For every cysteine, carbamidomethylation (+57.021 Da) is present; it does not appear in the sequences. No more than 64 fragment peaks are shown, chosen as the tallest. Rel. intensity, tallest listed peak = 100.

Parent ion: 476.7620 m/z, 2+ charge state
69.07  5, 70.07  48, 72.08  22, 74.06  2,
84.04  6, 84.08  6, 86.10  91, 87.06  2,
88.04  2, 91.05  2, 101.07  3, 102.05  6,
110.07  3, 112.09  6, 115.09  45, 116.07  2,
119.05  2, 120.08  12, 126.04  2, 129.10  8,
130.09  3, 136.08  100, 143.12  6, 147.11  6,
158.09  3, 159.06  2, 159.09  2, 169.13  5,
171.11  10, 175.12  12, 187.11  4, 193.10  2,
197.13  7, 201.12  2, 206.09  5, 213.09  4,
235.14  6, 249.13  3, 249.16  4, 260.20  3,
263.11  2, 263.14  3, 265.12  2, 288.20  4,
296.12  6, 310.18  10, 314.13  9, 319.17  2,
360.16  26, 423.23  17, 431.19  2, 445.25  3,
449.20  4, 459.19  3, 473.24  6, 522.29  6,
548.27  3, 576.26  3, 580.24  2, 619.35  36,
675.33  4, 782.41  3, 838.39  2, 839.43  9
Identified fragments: 147.11 [y1]; 260.20 [y2]; 423.23 [y3]; 522.29 [y4]; 619.35 [y5]; 310.18 [y5 2+]; 782.41 [y6]; 839.43 [y7]; 171.11 [b2]; 129.10 [y1-H2O]; 130.09 [y1-NH3]; 143.12 [a2]; 169.13 [internal PV-CO]; 197.13 [internal PV]; 263.11 [internal VM(diox)]; 360.16 [internal PVM(diox)]; 473.24 [internal PVM(diox)I]; 70.07 [imm(P)]; 72.08 [imm(V)]; 84.08 [imm(K-NH3)]; 86.10 [imm(L/I)]; 136.08 [imm(Y)]
Proposed peptide: IGYPVM(diox)IK (prob. 90%)
Monoisotopic mass: 951.5099 Da | Precursor mass error: -0.5 ppm | Explained intensity: 68% | Bond coverage: 7 of 7 | Observed mass: 951.509 Da | Residues the ladder does not order: none

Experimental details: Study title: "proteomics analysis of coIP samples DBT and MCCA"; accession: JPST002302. Species: Mus musculus. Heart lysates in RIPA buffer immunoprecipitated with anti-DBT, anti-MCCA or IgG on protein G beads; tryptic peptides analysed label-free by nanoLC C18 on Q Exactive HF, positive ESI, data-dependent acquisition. Sample details: genotype: wild type; treatment: anti-MCCA antibody pull-down. Enzyme used for proteolysis: trypsin. Ion dissociation was performed by HCD.